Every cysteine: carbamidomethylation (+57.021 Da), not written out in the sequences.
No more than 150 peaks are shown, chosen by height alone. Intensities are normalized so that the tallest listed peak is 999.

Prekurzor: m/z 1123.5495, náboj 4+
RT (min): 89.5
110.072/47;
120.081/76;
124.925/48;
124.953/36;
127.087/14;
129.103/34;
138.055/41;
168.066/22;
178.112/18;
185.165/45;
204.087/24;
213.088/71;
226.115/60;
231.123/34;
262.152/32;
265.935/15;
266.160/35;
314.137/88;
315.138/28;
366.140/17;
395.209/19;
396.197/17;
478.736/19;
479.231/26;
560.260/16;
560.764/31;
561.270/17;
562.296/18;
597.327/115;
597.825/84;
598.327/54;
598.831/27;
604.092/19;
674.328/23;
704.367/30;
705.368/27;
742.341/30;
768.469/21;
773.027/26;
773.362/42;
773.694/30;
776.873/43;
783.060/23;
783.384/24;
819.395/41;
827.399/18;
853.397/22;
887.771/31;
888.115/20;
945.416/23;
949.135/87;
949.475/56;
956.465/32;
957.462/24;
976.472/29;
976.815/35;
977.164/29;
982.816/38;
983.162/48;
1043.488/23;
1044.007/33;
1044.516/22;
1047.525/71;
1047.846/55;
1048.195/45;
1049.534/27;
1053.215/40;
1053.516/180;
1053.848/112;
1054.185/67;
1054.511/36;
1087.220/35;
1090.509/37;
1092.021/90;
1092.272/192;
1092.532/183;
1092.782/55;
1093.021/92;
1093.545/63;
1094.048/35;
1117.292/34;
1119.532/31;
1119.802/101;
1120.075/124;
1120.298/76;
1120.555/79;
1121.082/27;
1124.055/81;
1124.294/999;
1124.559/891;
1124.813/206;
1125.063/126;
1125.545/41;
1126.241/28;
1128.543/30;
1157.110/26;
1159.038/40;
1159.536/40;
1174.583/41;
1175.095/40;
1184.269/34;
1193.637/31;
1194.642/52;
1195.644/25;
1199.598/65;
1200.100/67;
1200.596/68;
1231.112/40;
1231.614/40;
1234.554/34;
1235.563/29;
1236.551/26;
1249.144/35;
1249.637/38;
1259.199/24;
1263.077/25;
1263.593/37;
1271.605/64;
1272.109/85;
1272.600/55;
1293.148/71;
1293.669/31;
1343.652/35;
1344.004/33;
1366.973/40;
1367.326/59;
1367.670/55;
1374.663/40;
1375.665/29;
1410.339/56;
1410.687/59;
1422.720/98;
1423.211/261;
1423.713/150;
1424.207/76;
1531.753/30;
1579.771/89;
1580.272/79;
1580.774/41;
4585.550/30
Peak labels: 110.072 (imm(H)); 120.081 (imm(F)); 262.152 (y2); 266.160 (b2); 395.209 (b3); 478.736 (y9^2); 560.260 (y10^2); 562.296 (y5); 674.328 (y12^2); 704.367 (y7); 705.368 (y7 M+1); 742.341 (b6); 783.060 (b21^3); 819.395 (y8); 956.465 (y9); 957.462 (y9 M+1); 1119.532 (y10); 1128.543 (b10); 1199.598 (b11); 1200.596 (b11 M+1); 1234.554 (y11); 1235.563 (y11 M+1)
Top hit: KHEAFESDLAAHQDRVEQIAAIAQELNELDYHDAASVNSR
Assignment confidence: 90%
Modifications: none | Calculated mass: 4490.1487 Da | Precursor error: +4.5 ppm | Explained intensity: 8% | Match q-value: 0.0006 | Neutral mass: 4490.169 Da | Stretches of unproven order: K1-H2, A4-E6, S7-A10, H12-A21, I22-E28, S36-N38, S39-R40

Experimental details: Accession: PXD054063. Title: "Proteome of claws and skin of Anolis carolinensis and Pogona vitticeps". Species in the dataset: Anolis carolinensis and Pogona vitticeps. Recorded for this sample: material: back skin. The enzyme used for digestion was trypsin. MS/MS on Orbitrap Exploris 480, fragmentation by HCD.